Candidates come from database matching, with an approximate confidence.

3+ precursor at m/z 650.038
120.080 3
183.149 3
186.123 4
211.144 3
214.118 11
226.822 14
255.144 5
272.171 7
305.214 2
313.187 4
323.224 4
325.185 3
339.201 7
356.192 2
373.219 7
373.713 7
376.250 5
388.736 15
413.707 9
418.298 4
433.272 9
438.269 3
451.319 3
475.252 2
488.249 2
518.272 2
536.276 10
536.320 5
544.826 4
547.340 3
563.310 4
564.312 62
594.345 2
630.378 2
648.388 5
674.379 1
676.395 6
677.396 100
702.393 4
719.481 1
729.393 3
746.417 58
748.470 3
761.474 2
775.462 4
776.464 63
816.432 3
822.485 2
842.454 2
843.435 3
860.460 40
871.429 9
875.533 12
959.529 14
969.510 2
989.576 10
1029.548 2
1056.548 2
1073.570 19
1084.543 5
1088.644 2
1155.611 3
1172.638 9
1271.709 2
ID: [TMTpro]-AGMIVVNVNPLYTPR
Probability: 0.99
Modified residues: a TMTpro tag on the N-terminus
Elemental formula: C82[13C]7H147N21[15N]2O23S
Monoisotopic mass: 1947.0936 Da
Share of listed intensity explained: 79%
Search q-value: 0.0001
Fragment assignments: 272.171 -> y2, 373.219 -> y3, 325.185 -> y5 2+, 746.417 -> y6, 373.713 -> y6 2+, 860.460 -> y7, 959.529 -> y8, 1073.570 -> y9, 1172.638 -> y10, 1271.709 -> y11, 376.250 -> b1, 433.272 -> b2, 564.312 -> b3, 677.396 -> b4, 776.464 -> b5, 875.533 -> b6, 989.576 -> b7, 1088.644 -> b8, 255.144 -> y2-NH3, 356.192 -> y3-NH3, 518.272 -> y4-H2O, 729.393 -> y6-NH3, 842.454 -> y7-H2O, 843.435 -> y7-NH3, 1056.548 -> y9-NH3, 1155.611 -> y10-NH3, 536.320 -> a3, 748.470 -> a5, 183.149 -> int PL-CO, 186.123 -> int VN-CO, 211.144 -> int PL, 214.118 -> int VN, 313.187 -> int VVN, 475.252 -> int PLYT, 488.249 -> int NPLY, 305.214 -> tag ion

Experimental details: The digesting enzyme was trypsin. Spectrometer: Orbitrap Fusion Lumos.